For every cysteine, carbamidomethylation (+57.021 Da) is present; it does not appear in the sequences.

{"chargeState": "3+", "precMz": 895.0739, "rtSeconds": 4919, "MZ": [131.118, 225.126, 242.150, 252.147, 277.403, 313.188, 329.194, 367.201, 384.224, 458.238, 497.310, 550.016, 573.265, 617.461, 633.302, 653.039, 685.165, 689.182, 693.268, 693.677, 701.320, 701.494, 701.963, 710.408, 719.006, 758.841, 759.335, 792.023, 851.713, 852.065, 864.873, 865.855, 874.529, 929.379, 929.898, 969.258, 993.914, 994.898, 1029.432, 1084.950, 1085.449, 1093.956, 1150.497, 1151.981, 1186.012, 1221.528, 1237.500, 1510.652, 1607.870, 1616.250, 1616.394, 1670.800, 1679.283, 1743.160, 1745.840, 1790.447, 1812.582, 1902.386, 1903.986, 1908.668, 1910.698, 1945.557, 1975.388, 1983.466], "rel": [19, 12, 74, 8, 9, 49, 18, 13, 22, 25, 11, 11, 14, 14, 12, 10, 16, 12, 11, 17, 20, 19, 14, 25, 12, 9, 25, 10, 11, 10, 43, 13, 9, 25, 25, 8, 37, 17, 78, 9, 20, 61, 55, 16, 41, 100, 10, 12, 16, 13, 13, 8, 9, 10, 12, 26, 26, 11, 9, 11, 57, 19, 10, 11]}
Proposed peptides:
  LQAALEAEEPDDERELDADDEPGR (0.99)
Intensity explained: 53%; From protein: Heterogeneous nuclear ribonucleoprotein U-like protein 1 (HNRNPUL1, Q9BUJ2); Residues: 33-56; Measured neutral mass: 2682.200 Da
Peak annotations:
ion	m/z
y3	329.194
y4	458.238
y5	573.265
y7	759.335
y12 2+	701.320
y15 2+	864.873
y17 2+	993.914
y18 2+	1029.432
y19 2+	1093.956
y20 2+	1150.497
y21 2+	1186.012
y22 2+	1221.528
b2	242.150
b3	313.188
b4	384.224
b5	497.310
y19-H2O 2+	1084.950
y19-NH3 2+	1085.449
b2-NH3	225.126
b4-NH3	367.201

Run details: Biological source: Homo sapiens. Recorded for this sample: strain: Kit225; material: T-cells; silac mix: unstimulated (light), IL-2 5 min (medium), IL-15 5 min (heavy); method: triple SILAC, Q Exactive; extract: phosphotyrosine immunoprecipitation, TiO2 phosphopeptide enrichment. Proteolysis was carried out with trypsin. The method of fragmentation was HCD.